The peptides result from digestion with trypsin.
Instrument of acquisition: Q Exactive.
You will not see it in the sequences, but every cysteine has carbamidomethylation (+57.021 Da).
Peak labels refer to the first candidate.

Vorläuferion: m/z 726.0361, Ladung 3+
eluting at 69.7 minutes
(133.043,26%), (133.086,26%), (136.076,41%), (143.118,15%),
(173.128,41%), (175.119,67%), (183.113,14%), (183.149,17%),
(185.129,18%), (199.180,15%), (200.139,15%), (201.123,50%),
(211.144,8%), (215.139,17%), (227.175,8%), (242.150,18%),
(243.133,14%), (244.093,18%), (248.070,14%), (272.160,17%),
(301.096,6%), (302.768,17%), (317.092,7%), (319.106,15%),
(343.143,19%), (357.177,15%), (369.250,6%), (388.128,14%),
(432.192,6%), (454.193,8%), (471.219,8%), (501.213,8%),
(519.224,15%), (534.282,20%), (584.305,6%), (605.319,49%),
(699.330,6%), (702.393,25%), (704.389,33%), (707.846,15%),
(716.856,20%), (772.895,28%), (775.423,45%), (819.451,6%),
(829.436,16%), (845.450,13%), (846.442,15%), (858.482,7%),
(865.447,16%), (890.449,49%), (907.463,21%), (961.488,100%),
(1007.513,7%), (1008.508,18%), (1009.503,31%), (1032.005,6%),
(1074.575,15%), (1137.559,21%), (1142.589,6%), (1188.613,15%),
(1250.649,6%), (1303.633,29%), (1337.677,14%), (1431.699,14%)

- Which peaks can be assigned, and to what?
  y1 at 175.119; y4 at 534.282; y5 at 605.319; y6 at 704.389; y7 at 775.423; y8 at 890.449; y9 at 961.488; y10 at 1074.575; y11 at 1188.613; y12 at 1303.633; y13 at 1431.699; y14²⁺ at 772.895; y15²⁺ at 829.436; y19²⁺ at 1032.005; b2 at 201.123; b5 at 519.224; y13-NH3²⁺ at 707.846; b2-H2O at 183.113; b3-H2O at 343.143; b5-H2O at 501.213; a2 at 173.128; int. AL at 185.129; int. LL-CO at 199.180; int. AK at 200.139; int. LL at 227.175; int. LQ at 242.150; int. QD at 244.093; int. SC at 248.070; int. SAL at 272.160; int. CSA-H2O at 301.096; int. CSA at 319.106; int. LQD at 357.177; int. CSAL at 432.192; int. LQDN at 471.219; C(cam) immonium at 133.043

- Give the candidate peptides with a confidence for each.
  LSCSALLQDNIADAVACAKR
Match confidence: very strong, 99%

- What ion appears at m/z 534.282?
  At m/z 534.282: y4, corresponding to the last 4 residues (CAKR), charge 1+.

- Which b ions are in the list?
  b2 and b5.

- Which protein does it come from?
  Lysozyme C (LYZ, P61626), residues 97 to 116.